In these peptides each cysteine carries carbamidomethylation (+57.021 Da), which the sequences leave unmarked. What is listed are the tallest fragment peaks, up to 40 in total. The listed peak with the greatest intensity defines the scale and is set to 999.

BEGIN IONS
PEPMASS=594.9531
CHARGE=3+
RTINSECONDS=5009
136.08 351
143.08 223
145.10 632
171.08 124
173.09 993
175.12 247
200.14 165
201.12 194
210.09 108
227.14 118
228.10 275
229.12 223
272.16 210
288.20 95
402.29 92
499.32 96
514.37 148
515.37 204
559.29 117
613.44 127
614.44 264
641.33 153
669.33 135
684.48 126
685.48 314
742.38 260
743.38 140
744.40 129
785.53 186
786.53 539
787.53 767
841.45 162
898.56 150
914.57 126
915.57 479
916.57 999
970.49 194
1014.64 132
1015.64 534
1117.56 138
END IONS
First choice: [Acetyl]-GAGAFGYFEVTHDITR
ID confidence: 0.70
Close rivals: other [0.30]
Assignments: 136.08 is Imm-Y, 143.08 is a2, 171.08 is b2, 175.12 is y1, 210.09 is b3-H2O, 228.10 is b3, 559.29 is y9(2+), 641.33 is y5, 669.33 is y11(2+), 742.38 is y6, 841.45 is y7, 970.49 is y8, 1117.56 is y9

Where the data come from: The sample was sourced from Mus musculus. The sample: strain: C57BL/6; material: jejunum enterocytes. Cleaved with trypsin. The experiment used HCD for fragmentation.